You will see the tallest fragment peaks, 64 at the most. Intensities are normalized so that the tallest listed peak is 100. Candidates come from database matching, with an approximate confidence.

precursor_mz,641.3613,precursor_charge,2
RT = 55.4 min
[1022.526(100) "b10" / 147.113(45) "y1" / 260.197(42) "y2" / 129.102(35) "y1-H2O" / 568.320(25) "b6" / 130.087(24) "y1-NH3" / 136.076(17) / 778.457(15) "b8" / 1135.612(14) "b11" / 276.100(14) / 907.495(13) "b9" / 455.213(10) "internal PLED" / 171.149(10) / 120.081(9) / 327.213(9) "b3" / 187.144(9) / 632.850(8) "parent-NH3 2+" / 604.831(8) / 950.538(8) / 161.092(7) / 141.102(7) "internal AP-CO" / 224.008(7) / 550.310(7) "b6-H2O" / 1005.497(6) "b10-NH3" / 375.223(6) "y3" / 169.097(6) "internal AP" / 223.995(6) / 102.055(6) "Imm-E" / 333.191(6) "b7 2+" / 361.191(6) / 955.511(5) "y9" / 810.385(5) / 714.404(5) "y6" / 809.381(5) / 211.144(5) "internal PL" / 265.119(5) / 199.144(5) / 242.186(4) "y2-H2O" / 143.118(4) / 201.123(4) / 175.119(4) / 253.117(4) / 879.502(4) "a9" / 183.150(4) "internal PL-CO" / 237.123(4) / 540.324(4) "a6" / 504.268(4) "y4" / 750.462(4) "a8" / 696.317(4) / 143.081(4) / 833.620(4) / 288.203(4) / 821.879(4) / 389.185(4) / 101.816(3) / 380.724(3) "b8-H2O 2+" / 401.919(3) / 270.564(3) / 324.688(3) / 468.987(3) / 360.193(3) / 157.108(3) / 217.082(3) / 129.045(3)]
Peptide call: RVAPGSPLEDIK
Confidence in the match: very strong
Competing matches: -
PTMs: none
Formula: C56H96N16O18
Calculated mass: 1280.7089 Da
Bond coverage: 7 of 11
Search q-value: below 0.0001
Residues the ladder does not order: R1-A3, P4-S6

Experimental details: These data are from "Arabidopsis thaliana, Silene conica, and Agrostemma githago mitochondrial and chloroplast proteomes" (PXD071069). Recorded for this sample: organism: Arabidopsis thaliana; strain: Col-0; material: purified chloroplasts from rosette leaves; time: about 9 weeks after sowing; medium: potting mix, short day (10 h light); extract: PreOmics iST lysis, S-trap tryptic digest. The digesting enzyme was trypsin. Spectra from Q Exactive HF, fragmentation method HCD.